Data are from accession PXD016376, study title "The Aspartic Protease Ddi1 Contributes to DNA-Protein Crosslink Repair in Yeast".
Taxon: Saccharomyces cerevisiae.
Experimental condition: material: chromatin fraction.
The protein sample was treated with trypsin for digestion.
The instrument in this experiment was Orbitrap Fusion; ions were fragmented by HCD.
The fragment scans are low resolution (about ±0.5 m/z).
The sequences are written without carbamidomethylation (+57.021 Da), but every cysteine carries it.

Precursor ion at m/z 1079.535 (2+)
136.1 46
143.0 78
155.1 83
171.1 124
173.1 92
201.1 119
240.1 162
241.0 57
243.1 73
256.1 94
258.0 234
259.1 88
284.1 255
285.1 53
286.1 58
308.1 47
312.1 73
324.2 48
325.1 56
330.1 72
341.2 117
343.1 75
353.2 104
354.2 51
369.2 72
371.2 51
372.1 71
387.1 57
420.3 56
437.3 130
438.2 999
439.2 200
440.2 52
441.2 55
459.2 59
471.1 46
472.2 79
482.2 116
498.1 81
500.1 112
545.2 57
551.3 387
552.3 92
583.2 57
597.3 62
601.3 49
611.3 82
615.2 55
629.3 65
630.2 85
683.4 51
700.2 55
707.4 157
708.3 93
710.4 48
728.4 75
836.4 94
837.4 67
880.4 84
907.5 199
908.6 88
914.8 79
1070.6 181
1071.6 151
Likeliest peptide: GLSLEEVNDMYAEGVLPWK[Label:13C(6)15N(2)]
Match probability: 99%
Modified residues: a heavy SILAC label on K19
Theoretical neutral mass: 2157.0544 Da
Matched intensity: 62%
From protein: Low-affinity glucose transporter HXT1 (HXT1, P32465)
Protein positions: 518-536
Residues whose order the peaks leave open: G1-L2, N8-M10, G14-V15
Marked peaks:
y1 +K[Label:13C(6)15N(2)]	155.1
y2 +W	341.2
y3 +P	438.2
y4 +L	551.3
y6 +GV	707.4
y7 +E	836.4
y8 +A	907.5
y9 +Y	1070.6
b2 +GL	171.1
b3 +S	258.0
b4 +L	371.2
b6 +EE	629.3
b7 +V	728.4
y2-17	324.2
y3-18	420.3
b3-18	240.1
b4-18	353.2
b5-18	482.2
b6-18	611.3
b7-18	710.4
a2	143.0
a4	343.1
a5	472.2
imm Y	136.1
y3 13C	439.2
y4 13C	552.3
y6 13C	708.3
y8 13C	908.6
y9 13C	1071.6